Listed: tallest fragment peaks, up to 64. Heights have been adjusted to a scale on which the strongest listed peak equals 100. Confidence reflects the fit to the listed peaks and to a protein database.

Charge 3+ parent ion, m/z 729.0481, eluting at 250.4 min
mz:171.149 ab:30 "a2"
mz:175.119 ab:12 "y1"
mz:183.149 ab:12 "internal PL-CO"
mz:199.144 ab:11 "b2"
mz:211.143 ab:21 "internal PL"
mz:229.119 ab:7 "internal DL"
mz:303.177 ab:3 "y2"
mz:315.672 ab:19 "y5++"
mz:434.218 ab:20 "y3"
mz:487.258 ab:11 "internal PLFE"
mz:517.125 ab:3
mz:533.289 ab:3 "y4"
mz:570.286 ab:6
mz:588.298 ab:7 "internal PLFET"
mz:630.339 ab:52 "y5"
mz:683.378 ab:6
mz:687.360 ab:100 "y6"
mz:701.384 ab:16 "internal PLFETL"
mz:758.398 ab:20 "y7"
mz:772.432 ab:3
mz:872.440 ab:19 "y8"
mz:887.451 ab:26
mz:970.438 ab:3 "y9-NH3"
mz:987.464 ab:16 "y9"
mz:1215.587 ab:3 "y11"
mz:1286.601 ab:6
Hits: {"VVPLFETLADLDNAGPVMQR": "99%"}
Molecular formula: C97H157N25O30S
Mass error: -1.1 ppm
Intensity explained: 88%
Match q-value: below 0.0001
Protein match: Phosphoenolpyruvate carboxylase (ppc, Q88MR4)
Protein positions: 497-516
Organism: Pseudomonas putida
Measured neutral mass: 2184.122 Da

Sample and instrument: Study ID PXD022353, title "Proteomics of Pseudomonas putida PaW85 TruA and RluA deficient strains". Organism(s): Pseudomonas putida KT2440. Experimental condition: strain: PaW85 (KT2440 isogenic); material: whole cells; genotype: truA deletion; medium: M9 glucose + casamino acids; time: mid-log phase. Proteins were proteolysed with trypsin. Instrument: LTQ Orbitrap XL.